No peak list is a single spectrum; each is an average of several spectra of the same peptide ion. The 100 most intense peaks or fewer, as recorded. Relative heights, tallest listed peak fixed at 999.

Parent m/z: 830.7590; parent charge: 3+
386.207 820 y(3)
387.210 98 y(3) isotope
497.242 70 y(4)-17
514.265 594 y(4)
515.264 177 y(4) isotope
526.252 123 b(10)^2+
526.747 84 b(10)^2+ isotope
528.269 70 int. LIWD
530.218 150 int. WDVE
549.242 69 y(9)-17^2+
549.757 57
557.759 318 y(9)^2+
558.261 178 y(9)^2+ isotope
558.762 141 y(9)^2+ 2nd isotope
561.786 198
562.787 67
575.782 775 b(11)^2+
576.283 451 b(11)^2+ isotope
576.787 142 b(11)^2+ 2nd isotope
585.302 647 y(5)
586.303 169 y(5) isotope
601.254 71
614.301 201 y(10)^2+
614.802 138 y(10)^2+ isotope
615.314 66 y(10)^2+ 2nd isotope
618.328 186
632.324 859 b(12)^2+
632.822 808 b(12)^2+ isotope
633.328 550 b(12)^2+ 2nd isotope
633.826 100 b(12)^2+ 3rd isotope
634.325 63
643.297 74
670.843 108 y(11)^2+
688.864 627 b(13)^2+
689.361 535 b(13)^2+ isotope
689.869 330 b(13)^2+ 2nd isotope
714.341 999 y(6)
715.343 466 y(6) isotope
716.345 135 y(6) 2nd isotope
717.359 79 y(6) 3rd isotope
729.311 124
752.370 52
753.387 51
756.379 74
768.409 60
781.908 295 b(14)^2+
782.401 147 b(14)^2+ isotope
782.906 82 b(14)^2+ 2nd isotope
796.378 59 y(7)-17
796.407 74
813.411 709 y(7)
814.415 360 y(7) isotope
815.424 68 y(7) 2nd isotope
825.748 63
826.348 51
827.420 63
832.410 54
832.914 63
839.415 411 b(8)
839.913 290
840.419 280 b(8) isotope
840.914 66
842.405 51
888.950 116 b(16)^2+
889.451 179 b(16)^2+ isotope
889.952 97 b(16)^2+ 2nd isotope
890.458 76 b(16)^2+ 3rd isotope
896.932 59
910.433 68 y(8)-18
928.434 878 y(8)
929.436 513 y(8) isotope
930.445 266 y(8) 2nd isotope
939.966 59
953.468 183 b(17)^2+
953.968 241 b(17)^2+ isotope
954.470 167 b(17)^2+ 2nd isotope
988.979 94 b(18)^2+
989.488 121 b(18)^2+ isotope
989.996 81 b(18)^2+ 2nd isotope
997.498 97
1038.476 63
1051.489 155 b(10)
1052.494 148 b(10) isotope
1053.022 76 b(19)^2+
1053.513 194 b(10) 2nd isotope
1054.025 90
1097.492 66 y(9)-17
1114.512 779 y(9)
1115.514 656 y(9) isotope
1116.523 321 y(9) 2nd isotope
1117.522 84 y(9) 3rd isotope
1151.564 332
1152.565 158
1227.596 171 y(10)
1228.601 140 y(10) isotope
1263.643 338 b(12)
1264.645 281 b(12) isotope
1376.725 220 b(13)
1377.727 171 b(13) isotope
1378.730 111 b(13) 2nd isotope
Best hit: IIATHTN[Deamidated]SPDVLIWDVEAQPNR (near certain, 99%)
Chemical formula: C110H172N30O36; Intensity explained: 88%; Bonds covered: 11 of 21; Residues whose order the peaks leave open: I1-S8, P9-D10, P20-R22

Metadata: Sample organism: Zea mays. Fragment ions were generated by CID.